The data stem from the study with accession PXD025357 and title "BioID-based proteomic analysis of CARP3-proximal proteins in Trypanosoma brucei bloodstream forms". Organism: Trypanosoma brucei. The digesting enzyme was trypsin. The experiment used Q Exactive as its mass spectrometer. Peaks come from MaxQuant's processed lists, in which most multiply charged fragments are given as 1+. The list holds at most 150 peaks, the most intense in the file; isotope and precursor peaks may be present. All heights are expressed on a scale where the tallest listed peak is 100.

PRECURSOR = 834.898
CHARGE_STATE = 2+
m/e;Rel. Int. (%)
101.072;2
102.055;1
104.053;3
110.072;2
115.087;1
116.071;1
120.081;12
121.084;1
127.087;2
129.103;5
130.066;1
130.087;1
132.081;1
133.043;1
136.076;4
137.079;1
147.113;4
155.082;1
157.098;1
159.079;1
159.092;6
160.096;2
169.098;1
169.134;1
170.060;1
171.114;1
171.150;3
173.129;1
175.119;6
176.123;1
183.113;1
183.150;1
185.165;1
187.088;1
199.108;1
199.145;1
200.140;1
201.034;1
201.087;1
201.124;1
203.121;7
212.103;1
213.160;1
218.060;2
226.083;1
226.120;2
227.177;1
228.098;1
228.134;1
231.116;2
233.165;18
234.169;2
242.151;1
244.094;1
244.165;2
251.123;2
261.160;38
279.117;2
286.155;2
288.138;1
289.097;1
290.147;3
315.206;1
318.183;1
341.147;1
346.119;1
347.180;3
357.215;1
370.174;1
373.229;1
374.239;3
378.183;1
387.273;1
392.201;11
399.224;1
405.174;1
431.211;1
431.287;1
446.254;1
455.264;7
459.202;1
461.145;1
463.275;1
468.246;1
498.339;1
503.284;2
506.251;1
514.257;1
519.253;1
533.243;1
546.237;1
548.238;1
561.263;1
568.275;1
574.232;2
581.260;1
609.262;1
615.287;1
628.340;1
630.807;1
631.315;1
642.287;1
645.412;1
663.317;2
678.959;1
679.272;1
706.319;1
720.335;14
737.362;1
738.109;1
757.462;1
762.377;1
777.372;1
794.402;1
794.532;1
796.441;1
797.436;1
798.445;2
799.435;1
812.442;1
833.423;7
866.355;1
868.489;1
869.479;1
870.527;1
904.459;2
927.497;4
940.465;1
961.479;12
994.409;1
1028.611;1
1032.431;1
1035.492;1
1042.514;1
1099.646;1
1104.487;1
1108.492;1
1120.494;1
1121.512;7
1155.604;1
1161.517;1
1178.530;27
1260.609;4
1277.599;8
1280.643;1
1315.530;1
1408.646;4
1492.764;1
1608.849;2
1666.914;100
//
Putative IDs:
1. LFMVGC[Carbamidomethyl]GALGC[Carbamidomethyl]ENIK, 99%
Modified residues: carbamidomethylation on C6 and carbamidomethylation on C11 | Elemental formula: C71H117N19O21S3 | Monoisotopic mass: 1667.7834 Da | Matched intensity: 48% | Backbone bonds with an ion: 11 of 14 | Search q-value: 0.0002
Peak annotations:
  147.113 y1
  374.239 y3
  503.284 y4
  663.317 y5
  720.335 y6
  904.459 y8
  961.479 y9
  1121.512 y10
  561.263 y10 2+
  1178.530 y11
  1277.599 y12
  1408.646 y13
  261.160 b2
  392.201 b3
  129.103 y1-H2O
  130.087 y1-NH3
  357.215 y3-NH3
  1104.487 y10-NH3
  581.260 y11-NH3 2+
  233.165 a2
  157.098 internal VG
  171.114 internal LG
  200.140 internal NI-CO
  203.121 internal MV-CO
  218.060 internal GC[Carbamidomethyl]
  226.083 internal EN-H2O
  228.134 internal NI
  231.116 internal MV
  242.151 internal GAL
  244.094 internal EN
  251.123 internal FM-CO
  279.117 internal FM
  288.138 internal MVG
  289.097 internal C[Carbamidomethyl]GA
  346.119 internal GC[Carbamidomethyl]GA
  378.183 internal FMV
  461.145 internal GC[Carbamidomethyl]EN
  102.055 imm. E
  104.053 imm. M
  120.081 imm. F
  133.043 imm. C(cam)
  121.084 imm. F M+1
  234.169 a2 M+1